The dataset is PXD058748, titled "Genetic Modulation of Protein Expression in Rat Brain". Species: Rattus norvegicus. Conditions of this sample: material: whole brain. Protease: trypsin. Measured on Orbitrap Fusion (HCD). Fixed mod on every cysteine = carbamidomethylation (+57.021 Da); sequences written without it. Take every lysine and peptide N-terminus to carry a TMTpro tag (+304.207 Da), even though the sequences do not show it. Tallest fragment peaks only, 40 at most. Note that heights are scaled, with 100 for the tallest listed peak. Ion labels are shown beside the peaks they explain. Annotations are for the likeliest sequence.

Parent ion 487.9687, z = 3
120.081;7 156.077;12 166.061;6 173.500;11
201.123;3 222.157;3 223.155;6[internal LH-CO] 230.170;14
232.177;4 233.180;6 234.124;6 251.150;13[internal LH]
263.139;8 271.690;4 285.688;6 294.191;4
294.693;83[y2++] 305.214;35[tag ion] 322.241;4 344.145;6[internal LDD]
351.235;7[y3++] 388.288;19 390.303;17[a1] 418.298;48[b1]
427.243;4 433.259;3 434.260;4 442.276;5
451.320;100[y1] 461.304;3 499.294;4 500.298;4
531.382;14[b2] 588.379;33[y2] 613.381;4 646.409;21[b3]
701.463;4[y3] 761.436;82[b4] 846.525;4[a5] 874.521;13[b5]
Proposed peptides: {"ILDDLHK": "99%"}
Chemical formula: C54[13C]14H114N12[15N]4O18; Error: -0.4 ppm; Explained intensity: 76%; From protein: SANT and BTB domain regulator of class switch recombination (Sanbr, A1A5R8); Location: 483-489; Precursor neutral mass: 1460.884 Da; Order not fixed by the main ion series: none